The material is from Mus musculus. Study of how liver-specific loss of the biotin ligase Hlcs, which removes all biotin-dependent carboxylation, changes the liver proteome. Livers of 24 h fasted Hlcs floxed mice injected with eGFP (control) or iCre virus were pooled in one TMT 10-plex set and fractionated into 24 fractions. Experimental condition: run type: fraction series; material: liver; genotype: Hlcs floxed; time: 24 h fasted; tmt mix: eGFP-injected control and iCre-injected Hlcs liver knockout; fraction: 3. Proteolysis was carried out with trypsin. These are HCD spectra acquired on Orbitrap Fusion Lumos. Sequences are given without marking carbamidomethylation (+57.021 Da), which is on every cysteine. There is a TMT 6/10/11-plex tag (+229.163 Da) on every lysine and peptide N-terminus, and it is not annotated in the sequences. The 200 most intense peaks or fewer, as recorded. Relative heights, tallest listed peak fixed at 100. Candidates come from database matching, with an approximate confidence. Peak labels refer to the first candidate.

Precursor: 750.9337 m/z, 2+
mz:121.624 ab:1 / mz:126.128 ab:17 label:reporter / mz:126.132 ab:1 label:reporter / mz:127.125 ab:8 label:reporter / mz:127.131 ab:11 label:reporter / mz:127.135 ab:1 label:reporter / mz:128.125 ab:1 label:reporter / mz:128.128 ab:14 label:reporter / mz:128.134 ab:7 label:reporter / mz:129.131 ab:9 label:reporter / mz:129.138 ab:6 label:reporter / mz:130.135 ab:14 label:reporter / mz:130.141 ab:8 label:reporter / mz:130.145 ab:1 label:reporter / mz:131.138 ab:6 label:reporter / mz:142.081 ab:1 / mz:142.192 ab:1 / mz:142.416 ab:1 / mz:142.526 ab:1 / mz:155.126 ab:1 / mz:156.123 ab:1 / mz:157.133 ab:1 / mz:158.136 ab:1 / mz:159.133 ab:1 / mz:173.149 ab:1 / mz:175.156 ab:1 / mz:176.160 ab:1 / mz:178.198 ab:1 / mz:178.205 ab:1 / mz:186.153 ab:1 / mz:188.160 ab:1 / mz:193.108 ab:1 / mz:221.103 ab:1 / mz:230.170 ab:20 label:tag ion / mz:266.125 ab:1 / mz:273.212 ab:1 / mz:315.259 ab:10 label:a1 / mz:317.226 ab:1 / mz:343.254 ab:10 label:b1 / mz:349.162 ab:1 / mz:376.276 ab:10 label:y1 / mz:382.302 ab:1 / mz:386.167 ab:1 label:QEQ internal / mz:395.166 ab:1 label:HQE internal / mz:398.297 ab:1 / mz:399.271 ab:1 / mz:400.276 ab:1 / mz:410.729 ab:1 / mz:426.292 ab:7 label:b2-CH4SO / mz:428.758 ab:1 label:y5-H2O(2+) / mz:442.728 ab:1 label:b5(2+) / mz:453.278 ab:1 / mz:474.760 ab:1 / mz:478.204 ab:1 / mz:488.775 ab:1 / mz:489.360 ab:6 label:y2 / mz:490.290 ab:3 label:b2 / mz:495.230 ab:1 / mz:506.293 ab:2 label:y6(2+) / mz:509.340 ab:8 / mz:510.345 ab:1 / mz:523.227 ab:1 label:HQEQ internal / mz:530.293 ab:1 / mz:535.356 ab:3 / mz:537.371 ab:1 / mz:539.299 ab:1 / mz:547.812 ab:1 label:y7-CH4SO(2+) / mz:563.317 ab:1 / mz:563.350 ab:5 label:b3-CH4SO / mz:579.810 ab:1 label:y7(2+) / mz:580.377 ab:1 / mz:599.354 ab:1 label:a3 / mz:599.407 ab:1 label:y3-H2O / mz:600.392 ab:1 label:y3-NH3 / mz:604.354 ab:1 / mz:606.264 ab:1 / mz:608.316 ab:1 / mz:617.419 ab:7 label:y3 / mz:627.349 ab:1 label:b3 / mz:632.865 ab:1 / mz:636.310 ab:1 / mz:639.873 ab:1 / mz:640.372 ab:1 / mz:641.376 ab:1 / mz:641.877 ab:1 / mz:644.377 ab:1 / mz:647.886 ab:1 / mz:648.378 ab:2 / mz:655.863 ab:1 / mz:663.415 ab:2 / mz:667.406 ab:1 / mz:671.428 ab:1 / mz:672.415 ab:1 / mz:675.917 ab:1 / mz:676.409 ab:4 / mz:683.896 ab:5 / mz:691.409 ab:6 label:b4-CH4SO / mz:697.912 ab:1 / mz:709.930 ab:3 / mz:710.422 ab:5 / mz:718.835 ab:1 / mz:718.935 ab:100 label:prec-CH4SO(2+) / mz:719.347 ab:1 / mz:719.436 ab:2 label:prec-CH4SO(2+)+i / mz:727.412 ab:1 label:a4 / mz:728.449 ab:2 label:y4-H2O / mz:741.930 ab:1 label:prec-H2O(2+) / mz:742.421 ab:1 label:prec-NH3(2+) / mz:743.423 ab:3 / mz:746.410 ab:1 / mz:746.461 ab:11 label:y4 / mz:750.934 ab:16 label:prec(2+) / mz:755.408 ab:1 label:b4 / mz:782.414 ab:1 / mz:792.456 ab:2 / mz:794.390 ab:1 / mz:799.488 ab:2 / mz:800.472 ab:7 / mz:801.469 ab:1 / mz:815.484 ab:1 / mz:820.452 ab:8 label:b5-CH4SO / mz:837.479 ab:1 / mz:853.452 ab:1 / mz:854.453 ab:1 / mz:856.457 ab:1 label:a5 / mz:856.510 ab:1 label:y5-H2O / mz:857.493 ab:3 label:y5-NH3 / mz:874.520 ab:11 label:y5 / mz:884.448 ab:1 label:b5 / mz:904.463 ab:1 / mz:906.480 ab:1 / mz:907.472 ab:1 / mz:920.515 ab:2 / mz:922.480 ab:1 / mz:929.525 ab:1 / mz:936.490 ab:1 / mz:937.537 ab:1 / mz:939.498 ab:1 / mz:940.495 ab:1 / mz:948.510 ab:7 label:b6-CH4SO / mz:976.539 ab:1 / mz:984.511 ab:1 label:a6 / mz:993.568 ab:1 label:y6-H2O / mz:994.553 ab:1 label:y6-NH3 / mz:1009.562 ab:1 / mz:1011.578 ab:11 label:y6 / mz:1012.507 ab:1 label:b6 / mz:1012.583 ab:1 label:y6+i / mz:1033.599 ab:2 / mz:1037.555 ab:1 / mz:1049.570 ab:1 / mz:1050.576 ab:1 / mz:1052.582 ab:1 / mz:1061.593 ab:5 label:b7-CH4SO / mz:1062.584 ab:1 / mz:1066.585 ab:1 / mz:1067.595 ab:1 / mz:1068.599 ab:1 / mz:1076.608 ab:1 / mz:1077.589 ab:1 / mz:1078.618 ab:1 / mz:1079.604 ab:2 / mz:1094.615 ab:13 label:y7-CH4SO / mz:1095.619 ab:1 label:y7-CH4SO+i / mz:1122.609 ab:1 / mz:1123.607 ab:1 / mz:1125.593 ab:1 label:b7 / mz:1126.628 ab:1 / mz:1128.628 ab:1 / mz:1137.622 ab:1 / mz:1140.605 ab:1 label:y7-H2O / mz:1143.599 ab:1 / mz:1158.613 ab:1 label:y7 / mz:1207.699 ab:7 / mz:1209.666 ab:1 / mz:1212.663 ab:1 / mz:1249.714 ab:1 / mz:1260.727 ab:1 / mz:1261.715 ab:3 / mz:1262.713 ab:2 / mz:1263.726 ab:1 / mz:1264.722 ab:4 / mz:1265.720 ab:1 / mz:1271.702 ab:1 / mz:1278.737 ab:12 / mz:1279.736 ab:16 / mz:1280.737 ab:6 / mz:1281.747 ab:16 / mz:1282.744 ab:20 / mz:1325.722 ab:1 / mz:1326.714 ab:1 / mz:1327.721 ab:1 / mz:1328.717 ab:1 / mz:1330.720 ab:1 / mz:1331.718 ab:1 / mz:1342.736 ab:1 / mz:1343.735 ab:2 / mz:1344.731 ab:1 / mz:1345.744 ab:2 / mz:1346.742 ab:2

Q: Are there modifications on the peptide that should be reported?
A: Yes. On the peptide: oxidation on M2.

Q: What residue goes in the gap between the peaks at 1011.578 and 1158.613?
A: The residue matching the gap of 147.035 is methionine (M) with oxidation, residue mass 147.035.

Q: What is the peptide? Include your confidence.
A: LM(+15.99)HQEQLK, secure, 99%

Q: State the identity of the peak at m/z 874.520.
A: The peak at m/z 874.520 is y5: the last 5 residues (QEQLK), charge 1+.

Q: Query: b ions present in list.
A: b1, b2, b3, b4, b5, b6 and b7.

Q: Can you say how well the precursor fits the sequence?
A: The calculated value is m/z 750.9341, and the resulting error is -0.5 ppm.